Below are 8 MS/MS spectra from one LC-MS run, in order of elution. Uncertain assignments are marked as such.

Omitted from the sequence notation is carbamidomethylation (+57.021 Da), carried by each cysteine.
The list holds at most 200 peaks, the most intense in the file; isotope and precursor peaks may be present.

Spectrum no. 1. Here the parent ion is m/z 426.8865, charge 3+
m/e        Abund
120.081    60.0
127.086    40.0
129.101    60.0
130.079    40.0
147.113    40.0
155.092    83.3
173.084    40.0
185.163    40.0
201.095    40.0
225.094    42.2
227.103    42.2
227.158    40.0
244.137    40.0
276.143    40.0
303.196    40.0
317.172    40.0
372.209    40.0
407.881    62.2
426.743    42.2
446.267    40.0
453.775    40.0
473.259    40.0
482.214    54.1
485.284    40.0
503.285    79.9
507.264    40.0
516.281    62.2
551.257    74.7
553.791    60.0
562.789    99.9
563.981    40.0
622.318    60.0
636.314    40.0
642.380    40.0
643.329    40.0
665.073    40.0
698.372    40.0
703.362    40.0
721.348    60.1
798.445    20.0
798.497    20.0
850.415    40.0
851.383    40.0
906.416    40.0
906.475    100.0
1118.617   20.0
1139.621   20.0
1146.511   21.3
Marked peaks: y1 +K 147.113 | y4²⁺ +FQE 276.143 | y5 +A 622.318 | y7 +QR 906.475 | y1-H2O 129.101 | b2-NH3 227.103 | immonium F 120.081
Proposed peptide: KDEQRAFQEK
How sure: 0.60
Runners-up: none

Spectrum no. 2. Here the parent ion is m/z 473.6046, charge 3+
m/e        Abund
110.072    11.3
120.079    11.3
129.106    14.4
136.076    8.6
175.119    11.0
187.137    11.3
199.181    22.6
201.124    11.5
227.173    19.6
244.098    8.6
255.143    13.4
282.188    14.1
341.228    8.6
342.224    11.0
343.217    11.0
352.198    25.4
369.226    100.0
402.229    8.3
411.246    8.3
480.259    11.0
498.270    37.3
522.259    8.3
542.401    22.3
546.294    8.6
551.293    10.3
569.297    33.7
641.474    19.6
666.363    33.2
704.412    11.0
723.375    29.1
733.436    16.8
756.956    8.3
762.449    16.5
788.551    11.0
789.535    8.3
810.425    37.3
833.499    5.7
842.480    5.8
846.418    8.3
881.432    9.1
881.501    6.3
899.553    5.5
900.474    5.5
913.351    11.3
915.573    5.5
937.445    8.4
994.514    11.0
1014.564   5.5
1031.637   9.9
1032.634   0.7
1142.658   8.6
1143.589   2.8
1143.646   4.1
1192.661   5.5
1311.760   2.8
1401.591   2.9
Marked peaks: y1 +R 175.119 | y3 +PP 369.226 | y4 +E 498.270 | y5 +A 569.297 | y6 +P 666.363 | y7 +G 723.375 | y8 +S 810.425 | y9 +A 881.432 | y10 +L 994.514 | y11²⁺ +P 546.294 | b2 +LI 227.173 | y2-NH3 255.143 | y3-NH3 352.198 | y4-H2O 480.259 | y5-H2O 551.293 | a2 199.181
Proposed peptide: LITPLASGPAEPPR
How sure: 0.99
Runners-up: none
Intensity explained: 53%

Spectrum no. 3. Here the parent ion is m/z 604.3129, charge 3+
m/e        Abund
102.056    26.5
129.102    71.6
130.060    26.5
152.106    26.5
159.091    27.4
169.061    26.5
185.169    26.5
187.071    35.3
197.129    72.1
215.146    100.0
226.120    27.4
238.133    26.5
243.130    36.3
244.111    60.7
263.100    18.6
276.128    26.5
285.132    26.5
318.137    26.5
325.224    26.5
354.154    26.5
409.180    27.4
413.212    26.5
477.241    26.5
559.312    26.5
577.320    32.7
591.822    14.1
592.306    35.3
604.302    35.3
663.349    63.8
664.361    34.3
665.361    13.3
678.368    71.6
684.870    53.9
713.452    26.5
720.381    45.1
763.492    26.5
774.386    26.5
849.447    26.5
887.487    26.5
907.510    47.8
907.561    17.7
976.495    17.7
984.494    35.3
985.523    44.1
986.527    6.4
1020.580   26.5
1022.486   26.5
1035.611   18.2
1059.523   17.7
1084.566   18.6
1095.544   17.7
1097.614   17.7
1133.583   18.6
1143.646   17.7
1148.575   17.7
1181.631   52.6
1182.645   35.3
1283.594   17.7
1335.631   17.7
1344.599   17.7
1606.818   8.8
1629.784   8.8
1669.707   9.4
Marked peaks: y6 678.368 | y8 +TK 907.510 | y10²⁺ +FQ 591.822 | y11²⁺ +W 684.870 | y12²⁺ +A 720.381 | y1-H2O 129.102 | a1 102.056 | immonium W 159.091
Proposed peptide: ELEAWFQTKSETLTK
How sure: 0.90
Runners-up: none
Intensity explained: 19%

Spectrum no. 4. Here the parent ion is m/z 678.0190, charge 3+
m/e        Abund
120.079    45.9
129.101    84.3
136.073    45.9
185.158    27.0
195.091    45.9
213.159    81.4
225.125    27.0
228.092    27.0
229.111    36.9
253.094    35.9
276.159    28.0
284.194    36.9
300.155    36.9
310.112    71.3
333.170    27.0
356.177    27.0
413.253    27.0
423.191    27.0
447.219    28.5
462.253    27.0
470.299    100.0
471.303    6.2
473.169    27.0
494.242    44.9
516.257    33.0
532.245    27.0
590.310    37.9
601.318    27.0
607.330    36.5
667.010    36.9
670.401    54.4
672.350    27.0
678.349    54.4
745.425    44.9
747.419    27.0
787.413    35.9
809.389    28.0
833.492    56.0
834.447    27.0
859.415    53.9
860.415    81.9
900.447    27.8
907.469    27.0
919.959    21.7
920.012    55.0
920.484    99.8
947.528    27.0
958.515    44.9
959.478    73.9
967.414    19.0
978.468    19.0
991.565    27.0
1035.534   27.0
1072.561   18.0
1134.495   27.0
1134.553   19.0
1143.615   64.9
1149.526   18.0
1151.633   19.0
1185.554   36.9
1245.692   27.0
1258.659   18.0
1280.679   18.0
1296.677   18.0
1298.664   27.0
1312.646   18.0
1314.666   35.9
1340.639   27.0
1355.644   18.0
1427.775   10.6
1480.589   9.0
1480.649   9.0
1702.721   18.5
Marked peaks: y2 +EK 276.159 | y10 1312.646 | b2 +GH 195.091 | b3 +D 310.112 | b4 +L 423.191 | b5 +A 494.242 | b6 +L 607.330 | y8-NH3 1035.534 | p-NH3³⁺ 672.350 | immonium Y 136.073
Proposed peptide: GHDLALIMEEIRSKYEK
How sure: 0.90
Runners-up: none
Intensity explained: 14%

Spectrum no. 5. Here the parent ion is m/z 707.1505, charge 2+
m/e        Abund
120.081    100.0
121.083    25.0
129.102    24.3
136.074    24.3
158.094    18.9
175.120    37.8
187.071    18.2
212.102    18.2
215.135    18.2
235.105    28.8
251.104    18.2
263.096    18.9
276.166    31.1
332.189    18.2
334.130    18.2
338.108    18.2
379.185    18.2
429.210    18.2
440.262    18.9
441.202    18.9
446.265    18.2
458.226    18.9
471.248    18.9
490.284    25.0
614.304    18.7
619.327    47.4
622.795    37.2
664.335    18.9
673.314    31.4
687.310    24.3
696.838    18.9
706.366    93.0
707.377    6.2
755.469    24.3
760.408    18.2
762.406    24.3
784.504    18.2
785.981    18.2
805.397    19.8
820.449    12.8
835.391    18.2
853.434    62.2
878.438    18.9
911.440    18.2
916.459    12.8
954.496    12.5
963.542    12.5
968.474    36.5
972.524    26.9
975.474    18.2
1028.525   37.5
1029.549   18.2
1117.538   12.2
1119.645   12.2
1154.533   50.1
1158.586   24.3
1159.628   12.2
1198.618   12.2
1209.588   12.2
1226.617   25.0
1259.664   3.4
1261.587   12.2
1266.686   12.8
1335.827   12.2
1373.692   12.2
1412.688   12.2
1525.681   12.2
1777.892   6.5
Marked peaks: none made
Proposed peptide: not identified

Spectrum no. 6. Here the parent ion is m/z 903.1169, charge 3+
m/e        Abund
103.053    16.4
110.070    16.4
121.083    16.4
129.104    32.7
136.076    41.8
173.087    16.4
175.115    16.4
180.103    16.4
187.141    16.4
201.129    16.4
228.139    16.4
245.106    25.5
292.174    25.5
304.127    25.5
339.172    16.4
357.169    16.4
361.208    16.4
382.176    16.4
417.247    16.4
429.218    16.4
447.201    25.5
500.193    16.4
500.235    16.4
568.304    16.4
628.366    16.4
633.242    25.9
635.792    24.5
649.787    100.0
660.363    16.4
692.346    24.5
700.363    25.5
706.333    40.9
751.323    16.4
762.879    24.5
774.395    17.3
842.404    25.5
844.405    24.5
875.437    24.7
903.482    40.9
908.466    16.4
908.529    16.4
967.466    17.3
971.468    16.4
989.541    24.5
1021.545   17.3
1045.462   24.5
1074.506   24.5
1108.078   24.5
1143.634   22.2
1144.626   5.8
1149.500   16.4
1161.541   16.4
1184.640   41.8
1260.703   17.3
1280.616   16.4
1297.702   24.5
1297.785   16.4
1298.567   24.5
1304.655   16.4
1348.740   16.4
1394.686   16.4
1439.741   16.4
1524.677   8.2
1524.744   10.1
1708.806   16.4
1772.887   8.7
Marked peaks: y1 +R 175.115 | y3 +EL 417.247 | y12²⁺ 692.346 | b12²⁺ 706.333 | b13 +I 1524.744 | b13²⁺ 762.879 | b15²⁺ +PQ 875.437 | b12-NH3 1394.686 | immonium Y 136.076
Proposed peptide: AFEDYQSNKKISIPQSENPNELR
How sure: 0.25
Runners-up: none

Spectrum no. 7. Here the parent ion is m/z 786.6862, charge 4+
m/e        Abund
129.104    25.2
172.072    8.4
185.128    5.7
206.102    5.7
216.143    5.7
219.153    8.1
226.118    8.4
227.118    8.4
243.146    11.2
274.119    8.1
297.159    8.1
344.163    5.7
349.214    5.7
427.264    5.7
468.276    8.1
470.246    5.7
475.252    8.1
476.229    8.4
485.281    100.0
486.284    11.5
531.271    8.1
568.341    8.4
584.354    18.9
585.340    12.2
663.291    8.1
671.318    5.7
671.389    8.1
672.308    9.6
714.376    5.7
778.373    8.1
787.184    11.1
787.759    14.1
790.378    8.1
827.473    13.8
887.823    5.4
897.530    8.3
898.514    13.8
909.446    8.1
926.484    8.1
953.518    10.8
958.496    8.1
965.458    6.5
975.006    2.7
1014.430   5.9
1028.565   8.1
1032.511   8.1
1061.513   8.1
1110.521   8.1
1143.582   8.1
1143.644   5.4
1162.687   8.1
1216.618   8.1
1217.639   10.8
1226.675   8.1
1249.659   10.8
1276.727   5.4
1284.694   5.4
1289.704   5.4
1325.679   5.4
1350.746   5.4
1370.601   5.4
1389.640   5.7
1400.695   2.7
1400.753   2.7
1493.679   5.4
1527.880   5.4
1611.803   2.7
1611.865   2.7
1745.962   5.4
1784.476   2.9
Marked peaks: none made
Proposed peptide: none found

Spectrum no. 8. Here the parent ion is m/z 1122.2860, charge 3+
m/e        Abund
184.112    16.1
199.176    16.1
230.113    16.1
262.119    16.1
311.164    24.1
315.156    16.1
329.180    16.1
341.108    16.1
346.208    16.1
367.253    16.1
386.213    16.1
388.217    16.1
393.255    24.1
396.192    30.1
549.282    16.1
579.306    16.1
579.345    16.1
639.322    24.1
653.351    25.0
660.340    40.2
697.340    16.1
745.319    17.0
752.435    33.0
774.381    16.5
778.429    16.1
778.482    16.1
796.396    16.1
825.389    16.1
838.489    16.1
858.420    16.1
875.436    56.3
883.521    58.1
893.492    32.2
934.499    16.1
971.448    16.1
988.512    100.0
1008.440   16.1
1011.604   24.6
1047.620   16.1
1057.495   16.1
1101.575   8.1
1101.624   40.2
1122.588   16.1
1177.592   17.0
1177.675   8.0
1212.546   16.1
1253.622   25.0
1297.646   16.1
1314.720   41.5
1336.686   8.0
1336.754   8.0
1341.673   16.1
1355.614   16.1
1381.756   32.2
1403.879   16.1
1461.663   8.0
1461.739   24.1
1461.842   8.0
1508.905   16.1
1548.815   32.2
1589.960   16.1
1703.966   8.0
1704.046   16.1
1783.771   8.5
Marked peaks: y3 +AQK 346.208 | y6 +NEA 660.340 | y7 +N 774.381 | y8 +T 875.436 | y9 +I 988.512 | y10 +I 1101.575 | y12 +NV 1314.720 | y14 +SF 1548.815 | b3 +GTA 230.113 | b4 +V 329.180 | b9 883.521 | b10 +K 1011.604 | b14 1403.879 | b16 +GE 1589.960 | b17 +N 1703.966 | b8-H2O 752.435
Proposed peptide: GTAVSLQLLKPPVVGENISFNVIITNNEAAQK
How sure: 0.90
Runners-up: none
Intensity explained: 37%

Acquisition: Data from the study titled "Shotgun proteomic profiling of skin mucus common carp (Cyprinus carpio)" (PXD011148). Species sampled: Cyprinus carpio. Conditions of this sample: material: skin mucus; treatment: Ichthyophthirius multifiliis exposure by cohabitation; time: 9 days post-exposure; group: exposed 9 days. Enzyme used for proteolysis: trypsin. Source instrument: TripleTOF 5600.